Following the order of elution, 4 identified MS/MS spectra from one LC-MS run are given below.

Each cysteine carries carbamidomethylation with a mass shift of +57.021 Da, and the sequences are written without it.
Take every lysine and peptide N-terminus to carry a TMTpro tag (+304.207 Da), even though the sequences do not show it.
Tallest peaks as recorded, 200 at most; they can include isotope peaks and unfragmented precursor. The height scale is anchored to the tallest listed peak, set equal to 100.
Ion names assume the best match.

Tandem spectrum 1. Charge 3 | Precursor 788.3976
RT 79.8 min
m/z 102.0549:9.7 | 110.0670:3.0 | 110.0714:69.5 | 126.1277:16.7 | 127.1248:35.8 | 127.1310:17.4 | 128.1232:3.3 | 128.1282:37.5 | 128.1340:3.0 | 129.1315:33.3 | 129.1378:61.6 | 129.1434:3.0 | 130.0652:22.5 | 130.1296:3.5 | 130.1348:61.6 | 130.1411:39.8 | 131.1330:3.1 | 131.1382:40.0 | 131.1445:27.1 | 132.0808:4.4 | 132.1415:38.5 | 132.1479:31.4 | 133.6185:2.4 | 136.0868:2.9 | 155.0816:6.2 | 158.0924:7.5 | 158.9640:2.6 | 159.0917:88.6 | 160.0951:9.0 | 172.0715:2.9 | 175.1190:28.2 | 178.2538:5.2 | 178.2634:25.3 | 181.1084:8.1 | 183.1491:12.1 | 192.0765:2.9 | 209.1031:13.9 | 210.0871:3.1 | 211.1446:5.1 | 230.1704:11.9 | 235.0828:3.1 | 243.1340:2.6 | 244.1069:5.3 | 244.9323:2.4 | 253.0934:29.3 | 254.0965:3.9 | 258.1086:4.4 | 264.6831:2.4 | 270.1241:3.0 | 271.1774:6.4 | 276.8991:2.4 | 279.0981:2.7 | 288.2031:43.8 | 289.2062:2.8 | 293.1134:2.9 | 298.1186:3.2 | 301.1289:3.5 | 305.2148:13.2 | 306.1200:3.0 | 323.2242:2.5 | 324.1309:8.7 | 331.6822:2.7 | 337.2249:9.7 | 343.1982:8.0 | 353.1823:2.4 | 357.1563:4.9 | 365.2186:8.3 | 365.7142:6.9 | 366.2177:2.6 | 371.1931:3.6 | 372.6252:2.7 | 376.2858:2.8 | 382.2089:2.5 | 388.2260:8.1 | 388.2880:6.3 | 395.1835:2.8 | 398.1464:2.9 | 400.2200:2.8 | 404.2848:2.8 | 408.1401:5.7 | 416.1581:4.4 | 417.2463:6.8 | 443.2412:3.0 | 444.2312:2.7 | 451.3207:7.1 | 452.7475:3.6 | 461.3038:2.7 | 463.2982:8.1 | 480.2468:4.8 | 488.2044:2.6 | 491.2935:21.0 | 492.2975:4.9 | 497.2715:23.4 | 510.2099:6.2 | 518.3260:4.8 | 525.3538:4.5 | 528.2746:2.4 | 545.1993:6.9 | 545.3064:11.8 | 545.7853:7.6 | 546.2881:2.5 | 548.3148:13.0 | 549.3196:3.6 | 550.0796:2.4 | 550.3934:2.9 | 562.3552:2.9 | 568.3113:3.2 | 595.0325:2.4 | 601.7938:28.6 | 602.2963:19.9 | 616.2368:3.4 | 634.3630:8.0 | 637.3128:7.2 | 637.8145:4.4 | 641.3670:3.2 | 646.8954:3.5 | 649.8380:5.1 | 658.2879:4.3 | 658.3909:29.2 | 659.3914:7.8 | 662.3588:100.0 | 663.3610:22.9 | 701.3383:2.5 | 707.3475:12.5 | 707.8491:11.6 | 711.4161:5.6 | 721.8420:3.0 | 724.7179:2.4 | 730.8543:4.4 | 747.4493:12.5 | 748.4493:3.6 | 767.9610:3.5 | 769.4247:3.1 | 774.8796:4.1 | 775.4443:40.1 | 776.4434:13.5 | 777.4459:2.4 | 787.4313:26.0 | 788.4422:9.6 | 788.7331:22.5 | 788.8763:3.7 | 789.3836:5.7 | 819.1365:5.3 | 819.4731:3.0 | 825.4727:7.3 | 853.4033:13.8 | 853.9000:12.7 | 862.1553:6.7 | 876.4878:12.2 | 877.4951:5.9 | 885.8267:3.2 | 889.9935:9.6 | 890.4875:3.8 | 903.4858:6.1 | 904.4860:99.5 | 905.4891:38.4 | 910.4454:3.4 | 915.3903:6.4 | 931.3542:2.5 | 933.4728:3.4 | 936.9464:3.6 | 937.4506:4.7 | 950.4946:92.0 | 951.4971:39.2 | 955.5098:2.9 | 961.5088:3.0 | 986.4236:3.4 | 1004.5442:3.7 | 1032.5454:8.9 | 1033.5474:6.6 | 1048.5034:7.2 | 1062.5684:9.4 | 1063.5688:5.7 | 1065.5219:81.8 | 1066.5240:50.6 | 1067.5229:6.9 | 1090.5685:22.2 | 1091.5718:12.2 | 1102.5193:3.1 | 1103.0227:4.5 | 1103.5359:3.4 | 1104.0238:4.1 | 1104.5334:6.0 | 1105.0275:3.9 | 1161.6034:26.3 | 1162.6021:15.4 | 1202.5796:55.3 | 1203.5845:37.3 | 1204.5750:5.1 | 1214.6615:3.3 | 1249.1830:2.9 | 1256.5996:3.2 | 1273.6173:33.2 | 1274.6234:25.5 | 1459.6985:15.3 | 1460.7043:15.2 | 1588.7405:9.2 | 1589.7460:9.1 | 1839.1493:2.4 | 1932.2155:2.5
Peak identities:
- 175.1190: y1 +R
- 288.2031: y2 +L
- 417.2463: y3 +E
- 545.3064: y4 +Q
- 658.3909: y5 +L
- 950.4946: y7 +YE
- 1065.5219: y8 +D
- 1202.5796: y9 +H
- 601.7938: y9(2+)
- 1273.6173: y10 +A
- 637.3128: y10(2+)
- 1459.6985: y11 +W
- 1588.7405: y12 +E
- 936.9464: y15(2+) +GNI
- 491.2935: b1 +W
- 548.3148: b2 +G
- 662.3588: b3 +N
- 775.4443: b4 +I
- 904.4860: b5 +E
- 1090.5685: b6 +W
- 1161.6034: b7 +A
- 649.8380: b8(2+) +H
- 707.3475: b9(2+) +D
- 853.4033: b11(2+) +YE
- 158.0924: y1-NH3
- 271.1774: y2-NH3
- 400.2200: y3-NH3
- 528.2746: y4-NH3
- 641.3670: y5-NH3
- 769.4247: y6-H2O
- 933.4728: y7-NH3
- 1048.5034: y8-NH3
- 1256.5996: y10-NH3
- 721.8420: y11-NH3(2+)
- 463.2982: a1
- 634.3630: a3
- 747.4493: a4
- 876.4878: a5
- 1062.5684: a6
- 172.0715: int(GN)
- 181.1084: int(AH-CO)
- 209.1031: int(AH)
- 243.1340: int(IE)
- 253.0934: int(HD)
- 258.1086: int(QE)
- 279.0981: int(DY)
- 293.1134: int(YE)
- 324.1309: int(AHD)
- 353.1823: int(ELQ-H2O)
- 371.1931: int(ELQ)
- 395.1835: int(WAH)
- 408.1401: int(DYE)
- 416.1581: int(HDY)
- 510.2099: int(WAHD)
- 545.1993: int(HDYE)
- 102.0549: imm. E
- 110.0714: imm. H
- 159.0917: imm. W
- 305.2148: tag ion
- 126.1277: reporter ion
- 127.1248: reporter ion
- 127.1310: reporter ion
- 128.1232: reporter ion
- 128.1282: reporter ion
- 128.1340: reporter ion
- 129.1315: reporter ion
- 129.1378: reporter ion
- 129.1434: reporter ion
- 130.1296: reporter ion
- 130.1348: reporter ion
- 130.1411: reporter ion
- 131.1330: reporter ion
- 131.1382: reporter ion
- 131.1445: reporter ion
- 132.1415: reporter ion
- 132.1479: reporter ion
- 160.0951: imm. W M+1
- 254.0965: int(HD) M+1
- 289.2062: y2 M+1
- 492.2975: b1 M+1
- 549.3196: b2 M+1
- 602.2963: y9(2+) M+1
- 637.8145: y10(2+) M+1
- 659.3914: y5 M+1
- 663.3610: b3 M+1
- 707.8491: b9(2+) M+1
- 748.4493: a4 M+1
- 776.4434: b4 M+1
- 777.4459: b4 M+2
- 853.9000: b11(2+) M+1
- 877.4951: a5 M+1
- 905.4891: b5 M+1
- 937.4506: y15(2+) M+1
- 951.4971: y7 M+1
- 1063.5688: a6 M+1
- 1066.5240: y8 M+1
- 1067.5229: y8 M+2
- 1091.5718: b6 M+1
- 1162.6021: b7 M+1
- 1203.5845: y9 M+1
- 1274.6234: y10 M+1
- 1460.7043: y11 M+1
- 1589.7460: y12 M+1
Sequence: WGNIEWAHDYELQELR [99%]

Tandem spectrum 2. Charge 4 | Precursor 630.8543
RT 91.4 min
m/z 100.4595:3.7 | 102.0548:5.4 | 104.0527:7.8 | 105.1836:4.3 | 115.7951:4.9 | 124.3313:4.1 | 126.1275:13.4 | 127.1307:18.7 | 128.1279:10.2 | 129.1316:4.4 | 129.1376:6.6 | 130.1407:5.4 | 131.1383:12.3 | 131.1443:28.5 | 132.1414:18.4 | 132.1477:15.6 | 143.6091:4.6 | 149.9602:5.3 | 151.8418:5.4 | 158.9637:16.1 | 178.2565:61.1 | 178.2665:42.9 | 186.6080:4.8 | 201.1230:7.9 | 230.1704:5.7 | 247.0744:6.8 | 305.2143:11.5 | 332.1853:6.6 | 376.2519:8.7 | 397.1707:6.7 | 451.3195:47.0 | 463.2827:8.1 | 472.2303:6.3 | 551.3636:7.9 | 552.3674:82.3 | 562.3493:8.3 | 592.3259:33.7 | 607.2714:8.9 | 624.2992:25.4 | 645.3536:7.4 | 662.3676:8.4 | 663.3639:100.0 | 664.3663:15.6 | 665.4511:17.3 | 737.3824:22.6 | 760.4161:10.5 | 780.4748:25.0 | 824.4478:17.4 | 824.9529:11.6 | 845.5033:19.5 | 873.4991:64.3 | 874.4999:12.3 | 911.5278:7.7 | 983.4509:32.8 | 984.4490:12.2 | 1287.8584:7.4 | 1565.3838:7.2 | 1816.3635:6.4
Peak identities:
- 451.3195: y1 +K
- 552.3674: y2 +T
- 665.4511: y3 +I
- 780.4748: y4 +D
- 824.4478: y12(2+)
- 376.2519: b1 +A
- 463.2827: b2 +S
- 592.3259: b3 +E
- 663.3639: b4 +A
- 760.4161: b5 +P
- 873.4991: b6 +L
- 645.3536: b4-H2O
- 845.5033: a6
- 201.1230: int(SL)
- 247.0744: int(MD)
- 397.1707: int(PPDS)
- 624.2992: int(PPDSLN)
- 102.0548: imm. E
- 104.0527: imm. M
- 305.2143: tag ion
- 126.1275: reporter ion
- 127.1307: reporter ion
- 128.1279: reporter ion
- 129.1316: reporter ion
- 129.1376: reporter ion
- 130.1407: reporter ion
- 131.1383: reporter ion
- 131.1443: reporter ion
- 132.1414: reporter ion
- 132.1477: reporter ion
- 664.3663: b4 M+1
- 824.9529: y12(2+) M+1
- 874.4999: b6 M+1
Sequence: ASEAPLPPDSLNIMDITK [99%]

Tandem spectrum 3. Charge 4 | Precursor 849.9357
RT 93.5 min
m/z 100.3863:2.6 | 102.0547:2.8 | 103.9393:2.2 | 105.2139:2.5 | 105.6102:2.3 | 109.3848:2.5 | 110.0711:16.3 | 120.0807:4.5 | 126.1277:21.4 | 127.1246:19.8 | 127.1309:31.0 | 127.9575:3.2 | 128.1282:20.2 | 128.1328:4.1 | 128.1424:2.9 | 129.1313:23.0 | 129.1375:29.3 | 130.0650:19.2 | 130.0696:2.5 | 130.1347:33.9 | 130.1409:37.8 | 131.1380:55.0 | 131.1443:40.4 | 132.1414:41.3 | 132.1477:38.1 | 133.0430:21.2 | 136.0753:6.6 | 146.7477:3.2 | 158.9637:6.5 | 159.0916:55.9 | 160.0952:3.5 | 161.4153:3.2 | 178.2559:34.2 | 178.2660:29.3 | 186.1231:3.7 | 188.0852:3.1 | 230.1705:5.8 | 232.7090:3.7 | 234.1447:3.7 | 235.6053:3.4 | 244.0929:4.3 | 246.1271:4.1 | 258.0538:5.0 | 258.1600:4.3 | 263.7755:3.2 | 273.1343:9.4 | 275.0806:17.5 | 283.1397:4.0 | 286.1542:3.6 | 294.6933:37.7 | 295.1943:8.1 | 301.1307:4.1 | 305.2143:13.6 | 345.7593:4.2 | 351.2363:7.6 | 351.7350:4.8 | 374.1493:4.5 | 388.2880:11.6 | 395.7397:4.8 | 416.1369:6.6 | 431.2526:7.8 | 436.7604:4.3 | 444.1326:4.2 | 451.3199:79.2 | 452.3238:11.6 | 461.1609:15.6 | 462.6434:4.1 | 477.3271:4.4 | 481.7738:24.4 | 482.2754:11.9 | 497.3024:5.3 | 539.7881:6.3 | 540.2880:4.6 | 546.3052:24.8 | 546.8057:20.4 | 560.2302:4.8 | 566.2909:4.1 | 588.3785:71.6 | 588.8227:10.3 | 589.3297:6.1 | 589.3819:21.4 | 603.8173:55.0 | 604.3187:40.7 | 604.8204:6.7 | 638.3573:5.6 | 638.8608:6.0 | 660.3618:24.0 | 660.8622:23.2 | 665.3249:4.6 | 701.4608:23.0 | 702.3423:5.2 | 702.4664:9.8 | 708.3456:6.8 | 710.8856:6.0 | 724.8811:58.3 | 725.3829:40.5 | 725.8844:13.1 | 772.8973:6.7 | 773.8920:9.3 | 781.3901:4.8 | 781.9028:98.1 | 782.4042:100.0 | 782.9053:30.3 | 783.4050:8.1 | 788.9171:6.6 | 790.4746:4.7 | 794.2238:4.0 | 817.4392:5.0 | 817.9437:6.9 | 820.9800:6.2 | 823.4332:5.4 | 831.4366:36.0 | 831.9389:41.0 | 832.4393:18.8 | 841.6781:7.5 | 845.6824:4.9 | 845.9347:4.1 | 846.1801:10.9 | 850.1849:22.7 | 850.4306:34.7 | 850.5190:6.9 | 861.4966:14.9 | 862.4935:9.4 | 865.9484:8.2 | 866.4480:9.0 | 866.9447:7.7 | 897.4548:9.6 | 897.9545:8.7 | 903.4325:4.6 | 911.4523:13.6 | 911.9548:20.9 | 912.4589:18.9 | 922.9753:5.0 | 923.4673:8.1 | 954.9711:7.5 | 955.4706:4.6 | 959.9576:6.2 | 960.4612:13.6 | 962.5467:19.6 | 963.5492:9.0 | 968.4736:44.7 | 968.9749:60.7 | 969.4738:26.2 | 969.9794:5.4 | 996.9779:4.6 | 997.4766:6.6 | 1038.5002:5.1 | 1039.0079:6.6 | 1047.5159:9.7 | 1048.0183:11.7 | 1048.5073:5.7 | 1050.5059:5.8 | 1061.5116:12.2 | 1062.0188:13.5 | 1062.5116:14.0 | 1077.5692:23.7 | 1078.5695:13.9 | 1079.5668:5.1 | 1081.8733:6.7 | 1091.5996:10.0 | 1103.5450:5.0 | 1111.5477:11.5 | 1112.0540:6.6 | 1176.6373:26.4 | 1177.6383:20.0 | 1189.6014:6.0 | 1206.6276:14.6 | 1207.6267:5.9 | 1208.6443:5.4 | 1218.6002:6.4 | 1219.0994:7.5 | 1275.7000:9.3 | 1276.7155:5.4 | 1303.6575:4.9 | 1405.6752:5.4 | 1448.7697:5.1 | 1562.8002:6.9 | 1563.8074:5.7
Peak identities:
- 451.3199: y1 +K
- 588.3785: y2 +H
- 294.6933: y2(2+)
- 701.4608: y3 +L
- 351.2363: y3(2+)
- 861.4966: y4 +C
- 431.2526: y4(2+)
- 962.5467: y5 +T
- 481.7738: y5(2+)
- 1077.5692: y6 +D
- 1176.6373: y7 +V
- 588.8227: y7(2+)
- 1275.7000: y8 +V
- 638.3573: y8(2+)
- 790.4746: b4
- 395.7397: b4(2+)
- 1091.5996: b7 +VSD
- 546.3052: b7(2+)
- 1206.6276: b8 +D
- 603.8173: b8(2+)
- 660.3618: b9(2+) +L
- 724.8811: b10(2+) +E
- 1562.8002: b11 +N
- 781.9028: b11(2+)
- 831.4366: b12(2+) +V
- 911.4523: b13(2+) +C
- 968.4736: b14(2+) +N
- 1061.5116: b15(2+) +W
- 436.7604: b5-NH3(2+)
- 1189.6014: b8-NH3
- 772.8973: b11-H2O(2+)
- 959.9576: b14-NH3(2+)
- 845.6824: precursor-NH3(4+)
- 244.0929: int(EN)
- 258.1600: int(WV-CO)
- 273.1343: int(NW-CO)
- 275.0806: int(CN)
- 286.1542: int(WV)
- 301.1307: int(NW)
- 374.1493: int(NVC)
- 461.1609: int(CNW)
- 560.2302: int(VCNW)
- 102.0547: imm. E
- 110.0711: imm. H
- 133.0430: imm. C(cam)
- 159.0916: imm. W
- 305.2143: tag ion
- 126.1277: reporter ion
- 127.1246: reporter ion
- 127.1309: reporter ion
- 128.1282: reporter ion
- 128.1328: reporter ion
- 128.1424: reporter ion
- 129.1313: reporter ion
- 129.1375: reporter ion
- 130.1347: reporter ion
- 130.1409: reporter ion
- 131.1380: reporter ion
- 131.1443: reporter ion
- 132.1414: reporter ion
- 132.1477: reporter ion
- 160.0952: imm. W M+1
- 295.1943: y2(2+) M+1
- 351.7350: y3(2+) M+1
- 452.3238: y1 M+1
- 482.2754: y5(2+) M+1
- 546.8057: b7(2+) M+1
- 589.3297: y7(2+) M+1
- 589.3819: y2 M+1
- 604.3187: b8(2+) M+1
- 604.8204: b8(2+) M+2
- 638.8608: y8(2+) M+1
- 660.8622: b9(2+) M+1
- 702.4664: y3 M+1
- 725.3829: b10(2+) M+1
- 725.8844: b10(2+) M+2
- 782.4042: b11(2+) M+1
- 782.9053: b11(2+) M+2
- 783.4050: b11(2+) M+3
- 831.9389: b12(2+) M+1
- 832.4393: b12(2+) M+2
- 845.9347: precursor-NH3(4+) M+1
- 846.1801: precursor-NH3(4+) M+2
- 862.4935: y4 M+1
- 911.9548: b13(2+) M+1
- 912.4589: b13(2+) M+2
- 960.4612: b14-NH3(2+) M+1
- 963.5492: y5 M+1
- 968.9749: b14(2+) M+1
- 969.4738: b14(2+) M+2
- 969.9794: b14(2+) M+3
- 1062.0188: b15(2+) M+1
- 1062.5116: b15(2+) M+2
- 1078.5695: y6 M+1
- 1079.5668: y6 M+2
- 1177.6383: y7 M+1
- 1207.6267: b8 M+1
- 1563.8074: b11 M+1
Sequence: SRLEVSDDLENVCNWVVDTCLHK [99%]

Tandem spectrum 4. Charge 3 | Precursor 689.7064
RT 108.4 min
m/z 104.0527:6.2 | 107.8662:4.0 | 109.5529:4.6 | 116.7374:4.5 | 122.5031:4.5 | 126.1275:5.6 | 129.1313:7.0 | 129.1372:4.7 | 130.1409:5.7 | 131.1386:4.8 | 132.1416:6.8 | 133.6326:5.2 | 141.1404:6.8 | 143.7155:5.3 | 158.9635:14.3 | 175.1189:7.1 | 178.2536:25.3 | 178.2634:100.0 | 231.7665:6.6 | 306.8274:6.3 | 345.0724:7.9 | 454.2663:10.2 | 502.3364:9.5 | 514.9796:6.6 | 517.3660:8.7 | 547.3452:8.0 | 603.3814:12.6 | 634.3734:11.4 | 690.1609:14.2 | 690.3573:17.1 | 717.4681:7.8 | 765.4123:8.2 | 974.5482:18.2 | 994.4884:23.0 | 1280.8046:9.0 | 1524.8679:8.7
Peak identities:
- 175.1189: y1 +R
- 502.3364: y4 +TLL
- 603.3814: y5 +T
- 974.5482: y8 +EEL
- 547.3452: b2 +LE
- 634.3734: b3 +S
- 765.4123: b4 +M
- 994.4884: b6 +ND
- 104.0527: imm. M
- 126.1275: reporter ion
- 129.1313: reporter ion
- 129.1372: reporter ion
- 130.1409: reporter ion
- 131.1386: reporter ion
- 132.1416: reporter ion
Sequence: LESMNDVEELTTLLR [99%]

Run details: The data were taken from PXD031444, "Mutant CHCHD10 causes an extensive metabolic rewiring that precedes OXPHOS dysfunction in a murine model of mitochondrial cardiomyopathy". The specimen is from Mus musculus. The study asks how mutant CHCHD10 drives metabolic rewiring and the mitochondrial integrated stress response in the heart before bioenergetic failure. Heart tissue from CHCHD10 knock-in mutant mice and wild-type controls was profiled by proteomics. The protease used was trypsin. Acquisition: HCD on Orbitrap Fusion Lumos.